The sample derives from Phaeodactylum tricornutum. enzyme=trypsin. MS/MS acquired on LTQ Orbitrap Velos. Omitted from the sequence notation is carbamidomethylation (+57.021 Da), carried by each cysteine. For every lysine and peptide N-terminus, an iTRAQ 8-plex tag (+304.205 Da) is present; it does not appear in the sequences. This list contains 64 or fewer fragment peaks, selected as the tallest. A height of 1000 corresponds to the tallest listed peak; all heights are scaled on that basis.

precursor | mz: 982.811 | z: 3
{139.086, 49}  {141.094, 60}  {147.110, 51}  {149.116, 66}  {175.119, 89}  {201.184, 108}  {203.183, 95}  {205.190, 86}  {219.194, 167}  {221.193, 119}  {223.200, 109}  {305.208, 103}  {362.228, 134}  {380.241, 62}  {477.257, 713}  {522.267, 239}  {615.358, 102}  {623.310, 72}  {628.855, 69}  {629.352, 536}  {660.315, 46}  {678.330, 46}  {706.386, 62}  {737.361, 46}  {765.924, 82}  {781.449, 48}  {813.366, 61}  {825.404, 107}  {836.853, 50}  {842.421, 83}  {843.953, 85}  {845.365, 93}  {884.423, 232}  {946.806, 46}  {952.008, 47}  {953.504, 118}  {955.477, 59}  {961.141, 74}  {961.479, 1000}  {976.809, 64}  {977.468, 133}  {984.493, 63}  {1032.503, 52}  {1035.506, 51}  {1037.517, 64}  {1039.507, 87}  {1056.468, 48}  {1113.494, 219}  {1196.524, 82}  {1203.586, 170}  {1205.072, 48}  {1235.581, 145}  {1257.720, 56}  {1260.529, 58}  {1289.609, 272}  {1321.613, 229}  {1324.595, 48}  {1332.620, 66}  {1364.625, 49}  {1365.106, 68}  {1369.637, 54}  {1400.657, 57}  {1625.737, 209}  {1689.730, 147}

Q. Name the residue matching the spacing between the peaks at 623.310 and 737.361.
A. The residue mass of asparagine (N) is 114.043, which matches the gap of 114.051.

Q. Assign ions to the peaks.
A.
mz,ion
175.119,y1+ +R
522.267,y4+ +PSY
623.310,y5+ +T
737.361,y6+ +N
884.423,y7+ +F
1056.468,y9+ +GD
1113.494,y10+ +G
1260.529,y11+ +M[Oxidation]
1689.730,y15+
845.365,y15++
1235.581,y20++
362.228,b1+ +G
477.257,b2+ +N[Deamidated]
678.330,b5+ +GGS
825.404,b6+ +F
1257.720,b7+ +K
629.352,b7++
706.386,b9++ +PG
843.953,b11++ +FQ
1196.524,y11-CH4SO+
1625.737,y15-CH4SO+
813.366,y15-CH4SO++
836.853,y15-NH3++
1203.586,y20-CH4SO++
660.315,b5-H2O+
961.479,p-CH4SO+++
976.809,p-H2O+++

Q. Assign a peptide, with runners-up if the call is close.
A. GN[Deamidated]GGSFKPGFQM[Oxidation]GGDFNTPSYR (very high)

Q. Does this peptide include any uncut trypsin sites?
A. Zero missed sites.

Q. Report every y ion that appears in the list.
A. y1, y4, y5, y6, y7, y9, y10, y11, y15 and y20.